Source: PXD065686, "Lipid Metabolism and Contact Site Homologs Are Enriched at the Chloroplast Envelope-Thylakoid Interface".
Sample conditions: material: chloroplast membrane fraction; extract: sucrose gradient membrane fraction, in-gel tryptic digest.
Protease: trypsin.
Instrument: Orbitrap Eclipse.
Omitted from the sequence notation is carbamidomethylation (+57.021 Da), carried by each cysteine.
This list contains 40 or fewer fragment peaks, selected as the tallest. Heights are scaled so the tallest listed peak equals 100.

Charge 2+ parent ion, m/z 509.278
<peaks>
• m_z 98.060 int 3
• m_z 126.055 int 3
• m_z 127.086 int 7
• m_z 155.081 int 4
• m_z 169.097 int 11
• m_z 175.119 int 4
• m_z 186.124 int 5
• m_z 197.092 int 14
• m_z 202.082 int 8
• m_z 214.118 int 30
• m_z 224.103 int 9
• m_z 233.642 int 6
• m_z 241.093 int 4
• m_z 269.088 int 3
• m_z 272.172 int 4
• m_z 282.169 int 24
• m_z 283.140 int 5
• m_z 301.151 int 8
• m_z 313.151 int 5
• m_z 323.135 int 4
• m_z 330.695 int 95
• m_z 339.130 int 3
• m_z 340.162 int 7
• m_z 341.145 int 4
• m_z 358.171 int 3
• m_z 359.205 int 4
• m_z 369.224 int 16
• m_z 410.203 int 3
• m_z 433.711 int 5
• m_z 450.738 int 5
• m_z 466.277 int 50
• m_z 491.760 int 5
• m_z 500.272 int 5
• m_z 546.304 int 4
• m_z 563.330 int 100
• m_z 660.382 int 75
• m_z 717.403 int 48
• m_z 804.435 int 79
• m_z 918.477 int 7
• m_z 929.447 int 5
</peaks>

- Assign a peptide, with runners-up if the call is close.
  - VNSGPPPPPR 0.99

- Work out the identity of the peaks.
  127.086 (int(GP-CO)), 155.081 (int(GP)), 175.119 (y1), 186.124 (a2), 197.092 (b2-NH3), 202.082 (int(NS)), 214.118 (b2), 272.172 (y2), 282.169 (y5²⁺), 283.140 (b3-H2O), 301.151 (b3), 330.695 (y6²⁺), 340.162 (b4-H2O), 341.145 (b4-NH3), 358.171 (b4), 359.205 (y7²⁺), 369.224 (y3), 450.738 (y9-H2O²⁺), 466.277 (y4), 500.272 (precursor-H2O²⁺), 546.304 (y5-NH3), 563.330 (y5), 660.382 (y6), 717.403 (y7), 804.435 (y8), 918.477 (y9)

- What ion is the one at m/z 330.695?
  Peak at m/z 330.695, assigned y6²⁺: the last 6 residues (PPPPPR), charge 2+.

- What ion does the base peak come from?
  It is y5 at m/z 563.330: the last 5 residues (PPPPR), charge 1+.

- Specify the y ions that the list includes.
  y1, y2, y3, y4, y5, y6, y7, y8 and y9.